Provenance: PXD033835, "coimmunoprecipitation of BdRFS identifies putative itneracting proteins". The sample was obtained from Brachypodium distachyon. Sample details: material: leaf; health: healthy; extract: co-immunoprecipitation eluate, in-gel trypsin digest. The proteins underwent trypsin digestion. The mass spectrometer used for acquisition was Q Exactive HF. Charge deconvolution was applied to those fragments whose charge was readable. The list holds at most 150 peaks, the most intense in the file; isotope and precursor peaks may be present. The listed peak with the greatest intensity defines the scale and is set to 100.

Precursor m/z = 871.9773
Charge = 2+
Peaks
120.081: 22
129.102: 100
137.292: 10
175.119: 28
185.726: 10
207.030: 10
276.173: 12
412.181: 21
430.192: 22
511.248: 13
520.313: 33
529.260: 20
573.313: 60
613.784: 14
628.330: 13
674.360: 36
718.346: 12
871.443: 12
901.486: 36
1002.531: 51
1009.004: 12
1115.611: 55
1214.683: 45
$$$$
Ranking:
  EGGSVVVLTGAVTPPGFR | 0.90
Modifications: none; Chemical formula: C78H127N21O24; Monoisotopic mass: 1741.9363 Da; Share of listed intensity explained: 65%; Cleavages seen: 8 of 17; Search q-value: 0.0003; Source protein: Enoyl reductase (ER) domain-containing protein (LOC100825430, I1I6Q9); Taxon: Brachypodium distachyon
Matched peaks: immonium F = 120.08, y1 = 175.12, b5-H2O = 412.18, b5 = 430.19, b6-H2O = 511.25, b6 = 529.26, y5 = 573.31, b7 = 628.33, y6 = 674.36, y9 = 901.49, y10 = 1002.53, y11 = 1115.61, y12 = 1214.68